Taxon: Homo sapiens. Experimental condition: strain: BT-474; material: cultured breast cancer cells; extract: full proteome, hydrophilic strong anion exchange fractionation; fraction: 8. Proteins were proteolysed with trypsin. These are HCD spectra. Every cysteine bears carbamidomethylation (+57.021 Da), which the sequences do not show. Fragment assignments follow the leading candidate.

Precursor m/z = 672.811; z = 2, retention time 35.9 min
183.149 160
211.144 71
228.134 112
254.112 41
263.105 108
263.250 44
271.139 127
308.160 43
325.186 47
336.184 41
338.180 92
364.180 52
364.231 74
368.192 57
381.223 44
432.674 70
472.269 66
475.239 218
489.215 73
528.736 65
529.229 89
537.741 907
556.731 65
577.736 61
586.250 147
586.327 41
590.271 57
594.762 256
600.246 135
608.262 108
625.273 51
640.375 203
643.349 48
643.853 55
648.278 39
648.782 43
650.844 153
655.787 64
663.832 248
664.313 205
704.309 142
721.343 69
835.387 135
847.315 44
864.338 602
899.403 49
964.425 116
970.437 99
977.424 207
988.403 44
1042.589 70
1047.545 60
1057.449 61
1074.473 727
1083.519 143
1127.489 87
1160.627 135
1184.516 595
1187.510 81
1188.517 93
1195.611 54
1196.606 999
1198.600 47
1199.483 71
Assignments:
338.180 → y2
475.239 → y3
590.271 → y4
704.309 → y5
864.338 → y6
432.674 → y6 2+
977.424 → y7
489.215 → y7 2+
1074.473 → y8
537.741 → y8 2+
1188.517 → y9
594.762 → y9 2+
271.139 → b2
368.192 → b3
847.315 → y6-NH3
1057.449 → y8-NH3
528.736 → y8-H2O 2+
529.229 → y8-NH3 2+
586.250 → y9-NH3 2+
254.112 → b2-NH3
183.149 → PI-CO internal
211.144 → PI internal
325.186 → NPI internal
600.246 → PICND internal
Candidates, best first:
- [Carbamyl]-INPICNDHYR [confident]
Chemical formula: C56H85N19O18S; Calculated monoisotopic mass: 1343.6041 Da; Neutral mass: 1343.607 Da; Residues whose order the peaks leave open: Y9-R10